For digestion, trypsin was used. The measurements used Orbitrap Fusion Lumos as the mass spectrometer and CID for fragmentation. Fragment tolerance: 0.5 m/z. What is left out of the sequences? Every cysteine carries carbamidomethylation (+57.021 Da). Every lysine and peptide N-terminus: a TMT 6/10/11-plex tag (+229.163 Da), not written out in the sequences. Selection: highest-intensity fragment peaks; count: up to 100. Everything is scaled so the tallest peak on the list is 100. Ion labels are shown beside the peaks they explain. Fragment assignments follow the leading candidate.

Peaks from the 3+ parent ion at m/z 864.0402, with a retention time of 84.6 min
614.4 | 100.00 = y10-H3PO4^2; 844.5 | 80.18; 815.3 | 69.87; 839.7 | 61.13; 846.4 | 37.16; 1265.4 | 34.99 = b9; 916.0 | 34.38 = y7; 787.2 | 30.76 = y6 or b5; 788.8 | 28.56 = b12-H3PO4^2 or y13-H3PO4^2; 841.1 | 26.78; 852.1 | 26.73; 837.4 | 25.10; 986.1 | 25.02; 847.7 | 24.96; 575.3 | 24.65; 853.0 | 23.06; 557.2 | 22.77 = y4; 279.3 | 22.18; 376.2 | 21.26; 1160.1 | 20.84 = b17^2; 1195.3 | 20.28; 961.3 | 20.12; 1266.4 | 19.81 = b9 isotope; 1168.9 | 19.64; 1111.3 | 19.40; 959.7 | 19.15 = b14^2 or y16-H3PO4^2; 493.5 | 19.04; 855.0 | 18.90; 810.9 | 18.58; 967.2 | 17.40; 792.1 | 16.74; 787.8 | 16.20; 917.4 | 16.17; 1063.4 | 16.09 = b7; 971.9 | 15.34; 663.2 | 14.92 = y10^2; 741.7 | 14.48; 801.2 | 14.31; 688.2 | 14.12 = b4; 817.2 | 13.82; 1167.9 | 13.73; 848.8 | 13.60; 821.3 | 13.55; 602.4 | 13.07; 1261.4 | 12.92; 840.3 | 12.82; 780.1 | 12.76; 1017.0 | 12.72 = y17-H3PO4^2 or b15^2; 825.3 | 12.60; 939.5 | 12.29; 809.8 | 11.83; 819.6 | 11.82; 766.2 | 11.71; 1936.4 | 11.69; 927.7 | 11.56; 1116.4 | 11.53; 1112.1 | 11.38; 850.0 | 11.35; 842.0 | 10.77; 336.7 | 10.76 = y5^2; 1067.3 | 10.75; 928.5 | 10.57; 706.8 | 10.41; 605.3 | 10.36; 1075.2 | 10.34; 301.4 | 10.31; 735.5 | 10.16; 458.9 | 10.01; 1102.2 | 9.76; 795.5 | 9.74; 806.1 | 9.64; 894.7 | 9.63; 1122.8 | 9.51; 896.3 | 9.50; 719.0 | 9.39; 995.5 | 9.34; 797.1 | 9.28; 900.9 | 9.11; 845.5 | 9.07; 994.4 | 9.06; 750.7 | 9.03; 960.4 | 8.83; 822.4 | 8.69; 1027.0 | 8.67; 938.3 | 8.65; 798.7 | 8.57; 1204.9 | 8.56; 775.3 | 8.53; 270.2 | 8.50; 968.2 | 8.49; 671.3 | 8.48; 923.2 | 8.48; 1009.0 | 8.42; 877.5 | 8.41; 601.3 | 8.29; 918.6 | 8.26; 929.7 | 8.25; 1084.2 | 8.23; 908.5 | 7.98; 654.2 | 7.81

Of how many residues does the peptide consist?
Number of residues: 19.

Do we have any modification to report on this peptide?
Affirmative: phosphorylation on S12.

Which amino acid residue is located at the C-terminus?
R, arginine.

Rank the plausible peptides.
DDDLVEFSDLES(ph)EDDERPR 98%

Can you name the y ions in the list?
y4, y5, y7 and y10.